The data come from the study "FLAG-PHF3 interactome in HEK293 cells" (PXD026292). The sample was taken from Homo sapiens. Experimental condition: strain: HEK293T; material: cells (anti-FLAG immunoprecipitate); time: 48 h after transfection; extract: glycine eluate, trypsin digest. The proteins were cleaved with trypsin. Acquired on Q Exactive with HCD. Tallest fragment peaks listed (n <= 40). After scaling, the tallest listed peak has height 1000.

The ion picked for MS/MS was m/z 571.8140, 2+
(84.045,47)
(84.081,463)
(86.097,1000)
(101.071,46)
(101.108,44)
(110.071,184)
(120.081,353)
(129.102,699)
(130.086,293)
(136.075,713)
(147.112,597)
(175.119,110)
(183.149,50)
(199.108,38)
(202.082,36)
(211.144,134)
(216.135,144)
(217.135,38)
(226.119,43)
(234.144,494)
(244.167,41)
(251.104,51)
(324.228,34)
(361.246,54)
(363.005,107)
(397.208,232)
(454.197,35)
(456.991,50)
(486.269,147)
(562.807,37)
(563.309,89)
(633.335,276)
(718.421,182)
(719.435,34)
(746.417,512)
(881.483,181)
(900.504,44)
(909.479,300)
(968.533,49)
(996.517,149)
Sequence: RLSEFIYSK, probability 99%
Modifications: none | Formula: C53H83N13O15 | Theoretical neutral mass: 1141.6132 Da | Precursor mass error: +0.3 ppm | Protein match: Protein TASOR (TASOR, Q9UK61) | Position in protein: 1060-1068 | Species: Homo sapiens | Measured neutral mass: 1141.613 Da
Ions assigned:
immonium L/I 86.10
immonium Y 136.08
y1-H2O 129.10
y1 147.11
b6 746.42
y2 234.14
immonium K-NH3 84.08
immonium F 120.08
b7 909.48
y1-NH3 130.09
b5 633.34
y3 397.21
a6 718.42
a7 881.48
b8 996.52
b4 486.27
y2-H2O 216.14
internal YS 251.10
immonium E-H2O 84.05
immonium K 101.11
y2-H2O 13C 217.14
prec-H2O++ 562.81